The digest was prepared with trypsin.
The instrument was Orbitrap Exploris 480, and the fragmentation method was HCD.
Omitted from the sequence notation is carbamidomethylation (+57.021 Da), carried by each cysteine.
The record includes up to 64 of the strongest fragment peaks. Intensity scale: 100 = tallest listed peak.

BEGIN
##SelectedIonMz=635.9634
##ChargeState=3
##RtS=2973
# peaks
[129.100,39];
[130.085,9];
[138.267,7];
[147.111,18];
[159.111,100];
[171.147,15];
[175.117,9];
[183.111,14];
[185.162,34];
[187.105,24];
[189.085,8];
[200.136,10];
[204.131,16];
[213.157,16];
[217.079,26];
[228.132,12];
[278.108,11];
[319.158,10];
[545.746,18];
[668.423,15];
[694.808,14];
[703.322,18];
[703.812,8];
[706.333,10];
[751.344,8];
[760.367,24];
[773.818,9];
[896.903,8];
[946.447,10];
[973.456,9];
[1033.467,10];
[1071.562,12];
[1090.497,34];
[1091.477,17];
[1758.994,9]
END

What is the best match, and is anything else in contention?
* LNGSESDIGSWGHEYVR: 0.99

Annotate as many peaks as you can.
mz,ion
175.117,y1
760.367,y6
946.447,y7
1033.467,y8
1090.497,y9
545.746,y9^2+
703.322,y12^2+
896.903,y16^2+
228.132,b2
694.808,y12-NH3^2+
200.136,a2